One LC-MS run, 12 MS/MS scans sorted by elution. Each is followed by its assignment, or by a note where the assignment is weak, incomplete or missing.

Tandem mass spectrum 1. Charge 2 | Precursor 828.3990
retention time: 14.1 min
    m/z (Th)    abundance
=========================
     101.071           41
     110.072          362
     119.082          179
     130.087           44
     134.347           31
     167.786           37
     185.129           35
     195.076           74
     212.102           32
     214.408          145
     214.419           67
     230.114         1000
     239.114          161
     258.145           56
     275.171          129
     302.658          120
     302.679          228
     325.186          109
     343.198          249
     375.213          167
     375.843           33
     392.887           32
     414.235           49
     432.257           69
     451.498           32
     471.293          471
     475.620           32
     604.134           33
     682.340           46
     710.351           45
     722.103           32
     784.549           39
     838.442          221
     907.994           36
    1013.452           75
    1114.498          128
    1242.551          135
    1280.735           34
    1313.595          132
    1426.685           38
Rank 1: TQIAQTTSDYDREK (moderate)
Labelled peaks: Imm-Q 101.071, y_1-NH3 130.087, internal IA 185.129, b_2-H2O 212.102, b_2 230.114, y_2-H2O 258.145, b_3-H2O 325.186, b_3 343.198, b_4 414.235, y_3 432.257, y_5 710.351, y_8 1013.452, y_9 1114.498, y_10 1242.551, y_11 1313.595, y_12 1426.685

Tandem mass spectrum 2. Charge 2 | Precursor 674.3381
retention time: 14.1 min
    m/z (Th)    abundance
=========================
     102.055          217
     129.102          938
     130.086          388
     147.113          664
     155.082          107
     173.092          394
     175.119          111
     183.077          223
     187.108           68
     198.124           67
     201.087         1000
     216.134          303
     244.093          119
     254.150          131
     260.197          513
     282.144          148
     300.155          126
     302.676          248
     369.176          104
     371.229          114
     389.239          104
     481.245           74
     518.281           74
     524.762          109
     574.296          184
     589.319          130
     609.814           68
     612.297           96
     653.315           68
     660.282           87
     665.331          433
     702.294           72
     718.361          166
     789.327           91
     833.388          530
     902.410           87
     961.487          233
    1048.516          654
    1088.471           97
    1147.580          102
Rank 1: E[Methyl]GVSKDEAEELK (moderate)
Labelled peaks: Imm-E 102.055, y_1-H2O 129.102, y_1-NH3 130.086, y_1 147.113, a_2 173.092, b_2-H2O 183.077, internal VS 187.108, internal SK-H2O 198.124, b_2 201.087, internal SK 216.134, y_2 260.197, b_3-H2O 282.144, b_3 300.155, b_4-H2O 369.176, y_3-H2O 371.229, y_3 389.239, y_8++ 481.245, y_4 518.281, y_9++ 524.762, y_10++ 574.296, y_5 589.319, b_6-H2O 612.297, parent-H2O++ 665.331, y_6 718.361, y_7 833.388, y_8 961.487, y_9 1048.516, b_10 1088.471, y_10 1147.580

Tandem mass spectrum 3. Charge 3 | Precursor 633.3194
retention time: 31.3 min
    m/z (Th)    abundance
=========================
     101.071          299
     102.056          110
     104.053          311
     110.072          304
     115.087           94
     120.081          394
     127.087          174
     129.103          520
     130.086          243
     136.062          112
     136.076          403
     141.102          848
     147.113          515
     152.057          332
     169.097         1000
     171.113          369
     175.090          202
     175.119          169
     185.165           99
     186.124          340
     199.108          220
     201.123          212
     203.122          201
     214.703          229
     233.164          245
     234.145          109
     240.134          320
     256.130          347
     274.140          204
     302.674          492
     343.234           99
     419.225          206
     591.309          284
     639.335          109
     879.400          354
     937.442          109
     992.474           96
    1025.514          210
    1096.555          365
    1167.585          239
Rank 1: TPIEEHLTEGAQTAANSK selected as M+1 (high)
Modified residues: none
Labelled peaks: Imm-Q 101.071, Imm-E 102.056, Imm-H 110.072, y_1-H2O 129.103, y_1-NH3 130.086, y_1 147.113, a_2 171.113, b_2 199.108, y_2 234.145, y_4 419.225, y_6 591.309

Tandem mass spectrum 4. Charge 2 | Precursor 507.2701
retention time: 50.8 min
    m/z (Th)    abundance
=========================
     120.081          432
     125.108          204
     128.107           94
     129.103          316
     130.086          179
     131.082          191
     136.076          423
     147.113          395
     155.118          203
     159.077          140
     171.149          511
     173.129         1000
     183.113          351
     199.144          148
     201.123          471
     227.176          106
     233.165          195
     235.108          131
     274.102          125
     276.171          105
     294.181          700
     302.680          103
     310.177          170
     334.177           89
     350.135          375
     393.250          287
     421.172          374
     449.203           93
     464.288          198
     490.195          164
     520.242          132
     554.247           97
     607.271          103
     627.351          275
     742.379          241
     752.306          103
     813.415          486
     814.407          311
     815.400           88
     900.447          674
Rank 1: EEKYAVFK (high)
Modified residues: none
Labelled peaks: Imm-F 120.081, y_1-H2O 129.103, y_1-NH3 130.086, Imm-Y 136.076, y_1 147.113, y_2-H2O 276.171, y_2 294.181, internal YAV 334.177, y_3 393.250, y_4 464.288, y_5 627.351

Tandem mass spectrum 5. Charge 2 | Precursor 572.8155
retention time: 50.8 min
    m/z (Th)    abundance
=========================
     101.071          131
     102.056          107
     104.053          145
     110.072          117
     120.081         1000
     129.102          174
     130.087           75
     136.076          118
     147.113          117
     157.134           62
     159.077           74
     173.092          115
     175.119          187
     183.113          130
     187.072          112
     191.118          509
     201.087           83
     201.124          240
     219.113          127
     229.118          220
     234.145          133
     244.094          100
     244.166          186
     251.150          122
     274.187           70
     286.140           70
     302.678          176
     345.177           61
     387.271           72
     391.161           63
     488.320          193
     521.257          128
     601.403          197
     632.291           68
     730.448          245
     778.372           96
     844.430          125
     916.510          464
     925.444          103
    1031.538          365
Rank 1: LDGEE[Methyl]VTIVR (very low)
Labelled peaks: Imm-E 102.056, y_1 175.119, a_2 201.124, b_2 229.118, y_2 274.187, b_3 286.140, y_3 387.271, y_4 488.320, y_6 730.448, y_8 916.510, y_9 1031.538

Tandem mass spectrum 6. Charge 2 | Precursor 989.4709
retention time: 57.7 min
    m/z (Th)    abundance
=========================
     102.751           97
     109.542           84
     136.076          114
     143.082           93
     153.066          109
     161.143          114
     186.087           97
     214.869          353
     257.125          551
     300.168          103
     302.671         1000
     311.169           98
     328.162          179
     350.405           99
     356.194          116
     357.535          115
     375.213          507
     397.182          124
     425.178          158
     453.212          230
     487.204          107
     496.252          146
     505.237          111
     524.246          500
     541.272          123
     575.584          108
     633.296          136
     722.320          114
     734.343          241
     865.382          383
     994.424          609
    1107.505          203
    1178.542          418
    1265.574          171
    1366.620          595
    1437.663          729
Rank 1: AANAGGVATSALEMSQNSE[Methyl]R (very low)
Labelled peaks: b_2 143.082, internal AN 186.087, b_3 257.125, y_2-H2O 300.168, b_4 328.162, b_6-NH3 425.178, b_7-NH3 524.246, b_7 541.272, y_11++ 633.296, y_6 734.343, y_7 865.382, y_8 994.424, y_9 1107.505, y_10 1178.542, y_11 1265.574, y_12 1366.620, y_13 1437.663

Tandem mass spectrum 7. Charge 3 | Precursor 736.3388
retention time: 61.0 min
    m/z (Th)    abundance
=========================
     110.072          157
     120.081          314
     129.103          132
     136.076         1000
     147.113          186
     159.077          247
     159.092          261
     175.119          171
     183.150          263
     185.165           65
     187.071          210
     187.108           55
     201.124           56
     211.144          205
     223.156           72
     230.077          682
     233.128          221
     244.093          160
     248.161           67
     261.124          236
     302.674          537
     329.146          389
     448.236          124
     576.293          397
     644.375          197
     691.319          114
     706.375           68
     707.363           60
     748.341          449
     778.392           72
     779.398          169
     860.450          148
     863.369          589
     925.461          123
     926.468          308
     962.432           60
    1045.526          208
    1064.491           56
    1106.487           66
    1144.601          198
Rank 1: YPLVDGHGNFGSVDGDGAAAMR selected as M+1 (moderate) or YPLVDGHGN[Deamidated]FGSVDGDGAAAMR (very low)
Labelled peaks under the best match: Imm-H 110.072, Imm-F 120.081, Imm-Y 136.076, y_1 175.119, internal PL-CO 183.150, internal SV 187.108, internal PL 211.144, internal GDG 230.077, a_2 233.128, internal DGA 244.093, b_2 261.124, y_4 448.236, y_6 576.293, y_7 691.319, y_8 748.341, y_9 863.369, y_10 962.432, y_12 1106.487

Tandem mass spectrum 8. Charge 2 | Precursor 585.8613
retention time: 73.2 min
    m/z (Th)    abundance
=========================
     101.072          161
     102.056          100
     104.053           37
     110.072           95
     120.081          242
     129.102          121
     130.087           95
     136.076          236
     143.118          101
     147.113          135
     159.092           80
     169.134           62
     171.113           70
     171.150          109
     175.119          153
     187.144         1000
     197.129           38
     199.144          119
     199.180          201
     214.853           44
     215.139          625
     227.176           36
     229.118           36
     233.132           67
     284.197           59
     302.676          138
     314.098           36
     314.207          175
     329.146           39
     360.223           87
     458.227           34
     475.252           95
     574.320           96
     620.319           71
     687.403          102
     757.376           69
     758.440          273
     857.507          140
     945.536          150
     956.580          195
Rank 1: unidentified

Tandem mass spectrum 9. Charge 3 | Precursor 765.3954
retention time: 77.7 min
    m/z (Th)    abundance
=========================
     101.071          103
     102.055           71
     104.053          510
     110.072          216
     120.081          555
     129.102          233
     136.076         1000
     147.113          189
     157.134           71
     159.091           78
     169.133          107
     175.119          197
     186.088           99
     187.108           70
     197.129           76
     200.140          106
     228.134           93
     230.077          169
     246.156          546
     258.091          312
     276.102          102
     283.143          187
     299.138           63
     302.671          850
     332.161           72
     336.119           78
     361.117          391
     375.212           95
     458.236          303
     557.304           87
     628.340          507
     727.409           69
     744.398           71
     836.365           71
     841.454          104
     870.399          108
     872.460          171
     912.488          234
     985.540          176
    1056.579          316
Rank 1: VSYYGSNVPVSQVANVAVPDAR selected as M+2 (high)
Modified residues: none
Labelled peaks: Imm-Q 101.071, Imm-Y 136.076, y_1 175.119, b_2 187.108, y_2 246.156, b_3-H2O 332.161, y_4 458.236, y_5 557.304, y_6 628.340, y_7 727.409, y_8 841.454, b_8 870.399, y_9 912.488

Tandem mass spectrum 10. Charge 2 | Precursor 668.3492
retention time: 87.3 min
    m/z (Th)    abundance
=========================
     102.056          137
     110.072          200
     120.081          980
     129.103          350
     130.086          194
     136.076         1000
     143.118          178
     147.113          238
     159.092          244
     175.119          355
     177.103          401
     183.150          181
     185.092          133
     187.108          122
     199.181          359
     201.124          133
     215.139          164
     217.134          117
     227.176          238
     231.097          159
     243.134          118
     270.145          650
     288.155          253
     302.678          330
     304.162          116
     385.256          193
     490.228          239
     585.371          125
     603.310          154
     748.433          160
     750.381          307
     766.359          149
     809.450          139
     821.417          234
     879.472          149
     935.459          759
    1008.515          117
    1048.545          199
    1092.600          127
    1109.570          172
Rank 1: unidentified

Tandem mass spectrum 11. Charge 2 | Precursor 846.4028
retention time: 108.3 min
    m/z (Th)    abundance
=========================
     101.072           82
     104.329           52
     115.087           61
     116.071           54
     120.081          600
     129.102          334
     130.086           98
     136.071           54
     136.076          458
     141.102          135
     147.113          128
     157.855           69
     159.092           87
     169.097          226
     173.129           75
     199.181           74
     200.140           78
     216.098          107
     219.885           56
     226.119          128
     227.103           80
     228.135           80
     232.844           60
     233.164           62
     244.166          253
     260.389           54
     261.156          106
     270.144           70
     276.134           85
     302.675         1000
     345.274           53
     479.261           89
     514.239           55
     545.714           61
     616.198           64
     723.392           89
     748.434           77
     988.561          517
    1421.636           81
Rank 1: APTPEEVEDMLFANK selected as M+1 (high)
Modified residues: none
Labelled peaks: Imm-F 120.081, y_1-H2O 129.102, y_1-NH3 130.086, a_2 141.102, y_1 147.113, b_2 169.097, y_2 261.156, b_3 270.144, y_4 479.261, y_6 723.392

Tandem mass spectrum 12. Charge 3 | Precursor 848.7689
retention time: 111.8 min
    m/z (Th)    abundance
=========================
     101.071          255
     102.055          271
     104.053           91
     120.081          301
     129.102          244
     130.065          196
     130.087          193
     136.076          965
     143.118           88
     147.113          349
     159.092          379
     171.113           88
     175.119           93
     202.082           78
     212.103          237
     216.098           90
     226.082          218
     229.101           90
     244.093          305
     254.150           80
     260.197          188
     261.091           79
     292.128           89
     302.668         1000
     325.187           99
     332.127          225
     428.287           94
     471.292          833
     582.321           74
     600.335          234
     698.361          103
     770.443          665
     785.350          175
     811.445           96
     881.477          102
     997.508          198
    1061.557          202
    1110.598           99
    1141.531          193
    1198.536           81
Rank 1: VALNHYIADLENEYQGIEPNLK selected as M+1 (high)
Modified residues: none
Labelled peaks: Imm-Q 101.071, Imm-E 102.055, y_1-H2O 129.102, y_1-NH3 130.087, Imm-Y 136.076, a_2 143.118, y_1 147.113, b_2 171.113, internal PN 212.103, internal EN-CO 216.098, internal EN-H2O 226.082, internal EN 244.093, y_2 260.197, internal YQ 292.128, internal PNL 325.187, y_4 471.292, y_5-H2O 582.321, y_5 600.335, b_6 698.361, y_7 770.443, b_7 811.445, y_8-NH3 881.477, b_9 997.508, y_9 1061.557, b_10 1110.598

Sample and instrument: Methodological study of metaproteomics on mouse faeces, assessing sample preparation (with or without low speed centrifugation to remove debris) and data analysis strategies such as metagenome-derived versus single-organism databases and one- versus two-step searches. Metaproteome results are compared with metagenome taxonomy and function. Faecal microbial cells extracted in phosphate/Tween buffer, SDS lysis with bead beating, acetone/methanol precipitation, LysC/trypsin digestion, C18 StageTips; EASY-nLC 1200 with 20 cm C18 column, 113 min gradient, Q Exactive HF top-12 DDA with HCD. Experimental condition: organism: mouse gut metagenome; material: faeces. Proteolytic enzyme: trypsin. Which instrument and fragmentation? Q Exactive HF and HCD.